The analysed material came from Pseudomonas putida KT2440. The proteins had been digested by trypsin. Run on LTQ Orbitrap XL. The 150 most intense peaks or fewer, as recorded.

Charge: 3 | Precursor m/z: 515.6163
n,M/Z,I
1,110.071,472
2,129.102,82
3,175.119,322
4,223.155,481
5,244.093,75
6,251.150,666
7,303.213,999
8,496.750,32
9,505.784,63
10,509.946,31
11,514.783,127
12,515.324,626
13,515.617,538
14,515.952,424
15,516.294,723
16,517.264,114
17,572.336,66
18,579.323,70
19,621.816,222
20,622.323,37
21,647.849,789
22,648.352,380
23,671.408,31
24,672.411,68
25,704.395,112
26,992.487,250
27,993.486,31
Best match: HLHAALRGDGVDKR (0.90)
Modifications: none; Matched intensity: 70%; Protein's organism: Pseudomonas putida; Observed mass: 1543.827 Da; Stretches of unproven order: A4-D12
Fragment ions: 175.119 (y1), 303.213 (y2), 579.323 (y11²⁺), 647.849 (y12²⁺), 704.395 (y13²⁺), 251.150 (b2), 621.816 (b12²⁺), 223.155 (a2), 509.946 (p-NH3³⁺), 515.617 (p³⁺), 110.071 (Imm-H), 515.952 (p³⁺+i), 648.352 (y12²⁺+i)